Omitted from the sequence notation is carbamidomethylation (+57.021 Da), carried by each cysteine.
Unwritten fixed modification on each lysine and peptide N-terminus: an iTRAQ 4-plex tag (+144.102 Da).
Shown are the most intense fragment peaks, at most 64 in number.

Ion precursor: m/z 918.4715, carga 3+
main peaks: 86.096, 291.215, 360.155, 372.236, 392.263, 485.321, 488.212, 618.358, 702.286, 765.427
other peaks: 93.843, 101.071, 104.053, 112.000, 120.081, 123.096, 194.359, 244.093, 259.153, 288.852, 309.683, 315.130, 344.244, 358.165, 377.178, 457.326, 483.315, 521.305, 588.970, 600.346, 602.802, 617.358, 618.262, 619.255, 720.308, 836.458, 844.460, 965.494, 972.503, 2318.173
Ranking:
#1 NLIPFDQMTIEDLNEAFPETK, 99%
Modified residues: only the fixed ones
Elemental formula: C118[13C]6H193N27[15N]2O39S
Calculated monoisotopic mass: 2752.3873 Da
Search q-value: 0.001
Observed mass: 2752.393 Da
Order not shown by the fragments: P4-E15
Assignments:
| m/z | ion |
|---|---|
| 86.10 | immonium L/I |
| 101.07 | immonium Q |
| 104.05 | immonium M |
| 120.08 | immonium F |
| 244.09 | DQ internal |
| 259.15 | b1 |
| 291.22 | y1 |
| 309.68 | y4^2+ |
| 315.13 | NEA internal |
| 344.24 | a2 |
| 360.16 | PFD internal |
| 372.24 | b2 |
| 392.26 | y2 |
| 457.33 | a3 |
| 485.32 | b3 |
| 488.21 | PFDQ internal |
| 521.31 | y3 |
| 600.35 | y4-18 |
| 618.36 | y4 |
| 619.26 | PFDQM internal |
| 720.31 | PFDQMT internal |
| 765.43 | y5 |
| 836.46 | y6 |

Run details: Recorded for this sample: organism: Helicobacter pylori. Proteolytic enzyme: trypsin.